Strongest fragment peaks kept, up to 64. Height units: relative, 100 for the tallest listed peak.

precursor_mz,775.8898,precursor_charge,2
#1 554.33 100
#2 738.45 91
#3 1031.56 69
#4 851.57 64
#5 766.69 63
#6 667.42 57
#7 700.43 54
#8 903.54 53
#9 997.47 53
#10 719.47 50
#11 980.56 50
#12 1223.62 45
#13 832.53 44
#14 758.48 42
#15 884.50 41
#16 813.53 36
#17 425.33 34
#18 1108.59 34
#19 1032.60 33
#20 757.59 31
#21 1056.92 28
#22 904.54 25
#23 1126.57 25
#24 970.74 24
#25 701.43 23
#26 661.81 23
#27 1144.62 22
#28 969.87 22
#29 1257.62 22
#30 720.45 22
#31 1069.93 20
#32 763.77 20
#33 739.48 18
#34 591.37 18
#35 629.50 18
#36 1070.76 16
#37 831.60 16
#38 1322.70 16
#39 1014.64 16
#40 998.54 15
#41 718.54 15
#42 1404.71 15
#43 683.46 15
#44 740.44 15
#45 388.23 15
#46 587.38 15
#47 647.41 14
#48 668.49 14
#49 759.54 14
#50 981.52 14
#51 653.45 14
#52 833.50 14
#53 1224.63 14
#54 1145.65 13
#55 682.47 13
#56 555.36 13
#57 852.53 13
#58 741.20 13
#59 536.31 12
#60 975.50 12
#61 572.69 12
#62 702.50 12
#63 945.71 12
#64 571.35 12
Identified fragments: y4 = 554.33; y6 = 738.45; y7 = 851.57; p-H2O++ = 766.69; y5 = 667.42; b6 = 700.43; b9 = 997.47; y12++ = 719.47; y8 = 980.56; y10 = 1223.62; b8 = 884.50; b7 = 813.53; y3 = 425.33; y9 = 1108.59; b10 = 1126.57; b6 13C = 701.43; y11++ = 661.81; b11 = 1257.62; y6 13C = 739.48; y11 = 1322.70; b9 13C = 998.54; b12 = 1404.71; y5 13C = 668.49; y8 13C = 981.52; y10 13C = 1224.63; b6-H2O = 682.47; y4 13C = 555.36; y7 13C = 852.53; y4-H2O = 536.31; b5 = 571.35
Interpretation: LDVDQELALEMFK
Probability correct: 99%
Molecular formula: C69H111N15O23S
Theoretical neutral mass: 1549.7698 Da
Precursor mass error: -3.1 ppm
Observed mass: 1549.765 Da

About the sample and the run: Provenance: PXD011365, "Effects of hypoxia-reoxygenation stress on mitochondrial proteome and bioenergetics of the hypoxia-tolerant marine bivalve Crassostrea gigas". Sample organism: Magallana gigas. Sample conditions: material: gill mitochondria; extract: phosphoprotein-enriched mitochondrial proteins. The peptides come from proteins digested with trypsin. Fragment m/z values are accurate only to about 0.5.